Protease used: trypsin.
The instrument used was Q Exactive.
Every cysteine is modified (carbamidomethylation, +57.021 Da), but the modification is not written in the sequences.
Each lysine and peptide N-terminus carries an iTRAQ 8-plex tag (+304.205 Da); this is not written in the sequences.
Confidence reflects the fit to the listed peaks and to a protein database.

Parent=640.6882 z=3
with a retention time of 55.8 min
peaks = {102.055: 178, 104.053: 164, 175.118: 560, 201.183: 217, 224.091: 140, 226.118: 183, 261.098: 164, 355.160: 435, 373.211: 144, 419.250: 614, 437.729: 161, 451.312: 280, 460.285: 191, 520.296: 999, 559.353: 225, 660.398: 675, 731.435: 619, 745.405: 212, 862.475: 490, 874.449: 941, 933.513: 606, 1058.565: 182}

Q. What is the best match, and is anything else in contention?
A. NTPQEIAMATVTALR [very high]

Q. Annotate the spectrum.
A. y1 +R at 175.118, y4 +TAL at 460.285, y5 +V at 559.353, y6 +T at 660.398, y7 +A at 731.435, y8 +M at 862.475, y9 +A at 933.513, b1 +N at 419.250, b2 +T at 520.296, b4 +PQ at 745.405, b5 +E at 874.449, b7 +IA at 1058.565, internal PQ at 226.118, internal PQE at 355.160, imm. E at 102.055, imm. M at 104.053

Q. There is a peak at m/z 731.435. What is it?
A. The ion at m/z 731.435 is y7, corresponding to the last 7 residues (ATVTALR), charge 1+.

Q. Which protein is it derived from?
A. Fructose-bisphosphate aldolase (A0A162BDB6), residues 244 to 258.

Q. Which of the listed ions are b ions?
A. b1, b2, b4, b5 and b7.

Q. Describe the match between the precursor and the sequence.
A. The calculated m/z comes out at 640.6890, for an error of -1.3 ppm.